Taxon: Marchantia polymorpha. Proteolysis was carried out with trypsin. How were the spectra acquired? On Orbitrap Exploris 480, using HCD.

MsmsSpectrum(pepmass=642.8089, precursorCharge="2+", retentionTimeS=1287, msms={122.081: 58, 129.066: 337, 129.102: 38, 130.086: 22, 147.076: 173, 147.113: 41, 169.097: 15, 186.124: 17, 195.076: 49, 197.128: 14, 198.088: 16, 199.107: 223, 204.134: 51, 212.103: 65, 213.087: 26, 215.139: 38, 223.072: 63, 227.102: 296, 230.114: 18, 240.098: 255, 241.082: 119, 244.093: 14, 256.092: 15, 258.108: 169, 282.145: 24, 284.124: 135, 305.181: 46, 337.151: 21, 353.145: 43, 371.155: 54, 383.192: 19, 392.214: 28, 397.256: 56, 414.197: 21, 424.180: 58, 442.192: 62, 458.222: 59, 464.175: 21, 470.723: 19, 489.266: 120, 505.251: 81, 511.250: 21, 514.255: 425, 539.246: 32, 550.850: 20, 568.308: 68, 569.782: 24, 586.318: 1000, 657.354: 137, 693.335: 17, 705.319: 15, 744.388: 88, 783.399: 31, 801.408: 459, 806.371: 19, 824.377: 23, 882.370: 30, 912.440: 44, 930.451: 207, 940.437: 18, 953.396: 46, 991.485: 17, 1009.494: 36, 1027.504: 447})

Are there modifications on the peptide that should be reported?
None.

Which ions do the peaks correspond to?
y1 +K at 147.113 | y2 +G at 204.134 | y3 +T at 305.181 | y4 +S at 392.214 | y5 +P at 489.266 | y6 +P at 586.318 | y7 +A at 657.354 | y8 +S at 744.388 | y9 +G at 801.408 | y10 +E at 930.451 | y11 +P at 1027.504 | y11(2+) at 514.255 | b2 +EQ at 258.108 | y1-18 at 129.102 | y1-17 at 130.086 | y2-18 at 186.124 | y6-18 at 568.308 | y9-18 at 783.399 | y10-18 at 912.440 | y11-18 at 1009.494 | y11-18(2+) at 505.251 | b2-18 at 240.098 | b2-17 at 241.082 | b3-18 at 337.151 | a2 at 230.114 | int(AP) at 169.097 | int(PE-28) at 199.107 | int(PE) at 227.102 | int(PPS) at 282.145 | int(PEG) at 284.124 | int(PEGS) at 371.155 | int(PPST) at 383.192 | int(PEGSA) at 442.192 | int(PEGSAP) at 539.246

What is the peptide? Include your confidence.
EQPEGSAPPSTGK (almost certain)

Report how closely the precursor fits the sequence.
Taking 642.8070 as the calculated m/z, the error equals +3.0 ppm.

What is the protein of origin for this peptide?
Eukaryotic translation initiation factor 3 subunit A (Mp_4g02610, A0AAF6B5K3), residues 946 to 958 (not unique: other genes encoding it, 1).